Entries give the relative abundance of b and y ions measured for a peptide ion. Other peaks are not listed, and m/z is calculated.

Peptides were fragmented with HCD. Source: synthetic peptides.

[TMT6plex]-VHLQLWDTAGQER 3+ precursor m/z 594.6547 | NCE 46
> 175.119 : 190 [y1]
> 233.652 : 150 [b2++]
> 290.194 : 40 [b3++]
> 304.162 : 30 [y2]
> 329.239 : 539 [b1]
> 354.224 : 100 [b4++]
> 432.220 : 10 [y3]
> 466.298 : 999 [b2]
> 489.242 : 80 [y4]
> 560.279 : 90 [y5]
> 579.382 : 270 [b3]
> 661.326 : 200 [y6]
> 707.440 : 90 [b4]
> 776.353 : 110 [y7]
> 962.433 : 60 [y8]
> 1075.517 : 10 [y9]

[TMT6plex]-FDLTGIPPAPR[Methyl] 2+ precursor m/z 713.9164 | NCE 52
> 189.135 : 230 [y1]
> 286.187 : 110 [y2]
> 377.239 : 190 [b1]
> 454.277 : 40 [y4]
> 492.266 : 999 [b2]
> 551.330 : 100 [y5]
> 605.350 : 180 [b3]
> 706.397 : 190 [b4]
> 721.436 : 20 [y7]
> 763.419 : 390 [b5]
> 876.503 : 40 [b6]
> 935.567 : 20 [y9]

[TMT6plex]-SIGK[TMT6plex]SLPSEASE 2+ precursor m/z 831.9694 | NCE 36
> 148.060 : 90 [y1]
> 235.092 : 160 [y2]
> 306.130 : 30 [y3]
> 317.202 : 330 [b1]
> 430.286 : 160 [b2]
> 487.308 : 110 [b3]
> 522.845 : 969 [b6++]
> 571.371 : 90 [b7++]
> 614.887 : 340 [b8++]
> 619.257 : 220 [y6]
> 679.408 : 999 [b9++]
> 714.927 : 420 [b10++]
> 732.341 : 50 [y7]
> 758.443 : 240 [b11++]
> 844.566 : 190 [b4]
> 931.598 : 230 [b5]
> 1044.682 : 190 [b6]
> 1233.652 : 50 [y10]